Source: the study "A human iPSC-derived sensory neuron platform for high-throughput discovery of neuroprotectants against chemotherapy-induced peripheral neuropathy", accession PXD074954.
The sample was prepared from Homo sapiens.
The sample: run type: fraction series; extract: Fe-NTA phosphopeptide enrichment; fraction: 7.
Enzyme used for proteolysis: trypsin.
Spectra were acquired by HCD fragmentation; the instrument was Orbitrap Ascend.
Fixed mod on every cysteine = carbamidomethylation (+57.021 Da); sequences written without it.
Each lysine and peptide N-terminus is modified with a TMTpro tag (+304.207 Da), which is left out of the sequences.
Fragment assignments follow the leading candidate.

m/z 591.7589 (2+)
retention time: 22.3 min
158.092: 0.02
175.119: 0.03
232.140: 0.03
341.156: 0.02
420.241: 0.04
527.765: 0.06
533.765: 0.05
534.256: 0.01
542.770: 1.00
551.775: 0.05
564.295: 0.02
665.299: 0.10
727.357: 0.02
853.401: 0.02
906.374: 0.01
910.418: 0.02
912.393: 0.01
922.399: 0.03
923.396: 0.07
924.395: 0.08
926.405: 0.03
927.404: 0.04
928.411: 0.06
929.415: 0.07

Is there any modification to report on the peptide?
Yes. The peptide carries the following: phosphorylation on S6.

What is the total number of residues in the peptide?
Number of residues: 8.

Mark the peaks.
ion	m/z
precursor-98(2+)	542.770
y7-98	665.299
b1	420.241
y2	232.140
y1	175.119
b6-98	853.401
b4	727.357
b3	564.295
y1-17	158.092
b7-98	910.418

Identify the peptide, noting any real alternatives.
* DGSYGS[Phospho]GR (0.99)

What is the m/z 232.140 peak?
m/z: 232.140 | Ion: y2 | Description: the last 2 residues (GR), charge 1+

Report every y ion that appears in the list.
y1 and y2.

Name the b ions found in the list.
b1, b3 and b4.